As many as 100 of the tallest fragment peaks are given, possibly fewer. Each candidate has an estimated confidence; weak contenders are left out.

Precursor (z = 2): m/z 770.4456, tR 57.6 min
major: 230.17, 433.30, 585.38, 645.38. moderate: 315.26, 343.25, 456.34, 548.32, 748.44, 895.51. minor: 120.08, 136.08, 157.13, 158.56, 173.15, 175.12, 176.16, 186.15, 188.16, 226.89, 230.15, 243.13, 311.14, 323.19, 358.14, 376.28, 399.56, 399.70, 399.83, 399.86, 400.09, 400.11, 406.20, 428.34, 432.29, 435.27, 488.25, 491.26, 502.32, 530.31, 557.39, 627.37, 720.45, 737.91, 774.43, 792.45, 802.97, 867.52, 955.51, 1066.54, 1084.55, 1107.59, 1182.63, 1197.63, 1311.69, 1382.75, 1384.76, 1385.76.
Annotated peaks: y1 +K[TMT6plex] at 376.28 | y2 +G at 433.30 | y3 +N[Deamidated] at 548.32 | y4 +P at 645.38 | y4^2 at 323.19 | y5 +F at 792.45 | y6 +Y at 955.51 | y7 +E at 1084.55 | y8 +L at 1197.63 | b1 +[TMT6plex]-I at 343.25 | b2 +L at 456.34 | b3 +E at 585.38 | b4 +Y at 748.44 | b5 +F at 895.51 | b7 +PN[Deamidated] at 1107.59 | y3-H2O at 530.31 | y4-H2O at 627.37 | y7-H2O at 1066.54 | a1 at 315.26 | a2 at 428.34 | a3 at 557.39 | a4 at 720.45 | a5 at 867.52 | internal LE at 243.13 | internal YF at 311.14 | internal LEY at 406.20 | F immonium at 120.08 | Y immonium at 136.08 | tag ion at 230.17
Candidate: [TMT6plex]-ILEYFPN[Deamidated]GK[TMT6plex] (99%)
PTMs: a TMT 6/10/11-plex tag on the N-terminus, deamidation on N7 and a TMT 6/10/11-plex tag on K9
Monoisotopic mass: 1538.8750 Da
Intensity explained: 88%
Backbone bonds with an ion: 8 of 8
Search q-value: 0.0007
Protein: CD48 antigen (Cd48, P10252)
Taxon: Rattus norvegicus
Precursor neutral mass: 1538.877 Da

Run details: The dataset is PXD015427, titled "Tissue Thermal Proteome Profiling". The biological source of the sample is Rattus norvegicus. The protein sample was treated with trypsin for digestion. MS2 spectra: HCD, acquired on Q Exactive.